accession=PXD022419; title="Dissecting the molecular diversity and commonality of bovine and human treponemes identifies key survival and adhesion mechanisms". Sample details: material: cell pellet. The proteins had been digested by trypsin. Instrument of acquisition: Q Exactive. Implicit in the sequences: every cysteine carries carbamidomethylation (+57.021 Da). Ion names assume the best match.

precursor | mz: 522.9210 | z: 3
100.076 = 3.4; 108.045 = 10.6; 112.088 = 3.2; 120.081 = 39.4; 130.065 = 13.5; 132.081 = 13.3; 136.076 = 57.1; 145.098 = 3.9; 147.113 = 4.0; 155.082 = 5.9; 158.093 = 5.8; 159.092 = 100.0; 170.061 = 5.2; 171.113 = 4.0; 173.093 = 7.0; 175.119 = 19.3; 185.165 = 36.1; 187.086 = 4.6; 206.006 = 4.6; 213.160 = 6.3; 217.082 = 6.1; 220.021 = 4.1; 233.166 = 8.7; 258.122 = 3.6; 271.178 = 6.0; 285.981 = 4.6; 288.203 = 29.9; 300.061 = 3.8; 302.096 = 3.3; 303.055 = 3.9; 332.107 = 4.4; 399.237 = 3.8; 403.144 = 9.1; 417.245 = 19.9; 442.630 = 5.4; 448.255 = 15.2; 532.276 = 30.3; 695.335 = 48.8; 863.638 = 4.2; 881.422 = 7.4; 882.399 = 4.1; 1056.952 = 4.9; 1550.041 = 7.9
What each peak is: 159.09 W immonium; 136.08 Y immonium; 695.34 y5; 185.17 a2; 532.28 y4; 288.20 y2; 417.25 y3; 175.12 y1; 403.14 int(ATDD); 881.42 y6; 173.09 int(AT); 213.16 b2; 217.08 int(TD); 271.18 y2-NH3; 155.08 int(AT-H2O); 158.09 y1-NH3; 332.11 int(TDD); 171.11 int(VA); 145.10 int(AT-CO); 399.24 y3-H2O; 258.12 int(AW); 302.10 int(DDA); 112.09 R-NH3 immonium
Candidates: {"LVATDDAWYDELR": "99%"}
Calculated mass: 1565.7362 Da | Intensity explained: 72% | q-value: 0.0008 | From protein: Phosphate/phosphite/phosphonate ABC transporter, periplasmic binding protein (HMPREF9195_00024, A0AA87TFY4) | Residues: 335-347 | Precursor neutral mass: 1565.741 Da | Order not fixed by the main ion series: L1-V2, A3-A7